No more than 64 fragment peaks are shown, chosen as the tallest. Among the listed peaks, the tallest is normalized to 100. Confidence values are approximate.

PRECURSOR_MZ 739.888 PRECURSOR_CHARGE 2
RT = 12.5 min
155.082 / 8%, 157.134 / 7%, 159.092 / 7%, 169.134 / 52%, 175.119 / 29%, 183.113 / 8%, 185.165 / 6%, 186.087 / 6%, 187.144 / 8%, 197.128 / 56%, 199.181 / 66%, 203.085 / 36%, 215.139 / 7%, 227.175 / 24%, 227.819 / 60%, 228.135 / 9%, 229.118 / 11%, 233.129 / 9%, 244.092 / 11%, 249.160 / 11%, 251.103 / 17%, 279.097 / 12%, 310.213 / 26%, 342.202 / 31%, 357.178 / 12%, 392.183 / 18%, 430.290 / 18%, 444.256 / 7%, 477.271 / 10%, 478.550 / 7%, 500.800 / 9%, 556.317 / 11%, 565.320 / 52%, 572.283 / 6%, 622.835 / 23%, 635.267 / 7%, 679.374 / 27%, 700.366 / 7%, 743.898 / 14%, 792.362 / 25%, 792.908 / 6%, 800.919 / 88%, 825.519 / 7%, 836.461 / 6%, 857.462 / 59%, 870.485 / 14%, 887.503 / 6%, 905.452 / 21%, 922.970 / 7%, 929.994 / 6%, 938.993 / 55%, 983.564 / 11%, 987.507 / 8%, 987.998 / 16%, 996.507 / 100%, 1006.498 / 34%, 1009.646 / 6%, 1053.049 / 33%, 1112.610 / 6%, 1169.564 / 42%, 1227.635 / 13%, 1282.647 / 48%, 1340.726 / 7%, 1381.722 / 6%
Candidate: PVIYTLGYSYRF
Probability: 99%
Mods: none
Formula: C73H103N15O18
Calculated mass: 1477.7606 Da
Share of listed intensity explained: 25%
Bond coverage: 7 of 11
Termini: one end was not made by the enzyme
Peak assignments:
169.134: a2
197.128: b2
310.213: b3
477.271: VIYT internal
556.317: b5-H2O
572.283: y4
792.362: y6
905.452: y7
1006.498: y8
1169.564: y9
1282.647: y10
1381.722: y11

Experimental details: Protein digestion was performed with trypsin. Instrument for these spectra: Orbitrap Exploris 240.